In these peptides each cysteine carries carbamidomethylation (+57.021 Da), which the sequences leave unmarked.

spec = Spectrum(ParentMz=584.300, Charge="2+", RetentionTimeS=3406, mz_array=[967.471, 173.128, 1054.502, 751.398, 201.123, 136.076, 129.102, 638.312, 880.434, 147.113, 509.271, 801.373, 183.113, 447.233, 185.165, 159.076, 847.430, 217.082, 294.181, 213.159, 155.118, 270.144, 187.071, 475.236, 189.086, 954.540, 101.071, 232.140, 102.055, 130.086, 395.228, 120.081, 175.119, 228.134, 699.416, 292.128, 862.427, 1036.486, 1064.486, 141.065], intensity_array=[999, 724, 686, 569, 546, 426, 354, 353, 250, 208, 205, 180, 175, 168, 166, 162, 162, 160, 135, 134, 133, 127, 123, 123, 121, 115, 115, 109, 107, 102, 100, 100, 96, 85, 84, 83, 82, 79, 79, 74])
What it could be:
  LSSELENTFK, 99%
Modifications: none; Formula: C51H82N12O19; Calculated mass: 1166.5819 Da; Intensity explained: 72%; Backbone bonds with an ion: 9 of 9
Interpreted peaks: y1 147.113, y2 294.181, y3 395.228, y4 509.271, y5 638.312, y6 751.398, y7 880.434, y8 967.471, y9 1054.502, b2 201.123, y1-H2O 129.102, y1-NH3 130.086, y7-H2O 862.427, y8-H2O++ 475.236, y9-H2O 1036.486, b2-H2O 183.113, b3-H2O 270.144, a2 173.128, int(SE-CO) 189.086, int(SE) 217.082, E immonium 102.055, F immonium 120.081

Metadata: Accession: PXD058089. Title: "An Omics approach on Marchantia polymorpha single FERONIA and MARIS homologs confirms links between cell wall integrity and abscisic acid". Taxon: Marchantia polymorpha. The sample: run type: fraction series; material: thallus with rhizoids; pooled conditions: Tak-1, Tak-2, Mpfer-1, Mpmri-1; extract: strong cation exchange fractionation; fraction: SCX fraction 5. The digestion used trypsin. How were the spectra acquired? On Q Exactive Plus, using HCD.